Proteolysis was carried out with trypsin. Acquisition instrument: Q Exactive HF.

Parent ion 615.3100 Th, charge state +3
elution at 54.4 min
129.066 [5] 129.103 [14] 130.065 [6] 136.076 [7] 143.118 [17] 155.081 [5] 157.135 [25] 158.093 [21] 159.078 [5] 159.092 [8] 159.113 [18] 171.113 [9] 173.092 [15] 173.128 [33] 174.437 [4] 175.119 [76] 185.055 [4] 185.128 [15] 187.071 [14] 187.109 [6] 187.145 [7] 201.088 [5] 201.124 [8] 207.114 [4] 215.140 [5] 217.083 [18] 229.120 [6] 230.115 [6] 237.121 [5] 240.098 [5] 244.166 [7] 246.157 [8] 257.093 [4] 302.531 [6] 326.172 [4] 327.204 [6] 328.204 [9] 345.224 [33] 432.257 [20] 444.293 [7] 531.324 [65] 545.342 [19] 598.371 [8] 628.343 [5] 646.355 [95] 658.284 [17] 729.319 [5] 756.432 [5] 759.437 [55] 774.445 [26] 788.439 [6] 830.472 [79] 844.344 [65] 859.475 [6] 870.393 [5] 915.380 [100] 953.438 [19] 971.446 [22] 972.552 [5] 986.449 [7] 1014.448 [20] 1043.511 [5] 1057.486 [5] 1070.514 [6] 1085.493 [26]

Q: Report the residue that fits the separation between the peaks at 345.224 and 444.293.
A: Delta = 99.069; match: valine (V) (residue mass 99.068).

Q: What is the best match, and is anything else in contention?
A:
* GDRVDDADAVALDSVVAR: very high

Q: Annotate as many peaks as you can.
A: 143.118 = int AV-CO; 157.135 = int AL-CO; 158.093 = y1-NH3; 159.078 = int DA-CO; 159.113 = int SV-CO; 171.113 = int AV; 175.119 = y1; 185.128 = int AL; 187.071 = int DA; 187.109 = int SV; 201.124 = int LD-CO; 229.120 = int LD; 246.157 = y2; 345.224 = y3; 444.293 = y4; 531.324 = y5; 628.343 = y6-H2O; 646.355 = y6; 658.284 = b6; 729.319 = b7; 759.437 = y7; 830.472 = y8; 844.344 = b8; 915.380 = b9; 986.449 = a10; 1014.448 = b10; 1057.486 = a11; 1085.493 = b11

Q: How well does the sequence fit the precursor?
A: That is an error of +0.5 ppm, since the calculated m/z is 615.3097.

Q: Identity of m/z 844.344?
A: That peak, m/z 844.344, is b8: the first 8 residues (GDRVDDAD), charge 1+.

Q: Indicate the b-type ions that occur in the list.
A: b6, b7, b8, b9, b10 and b11.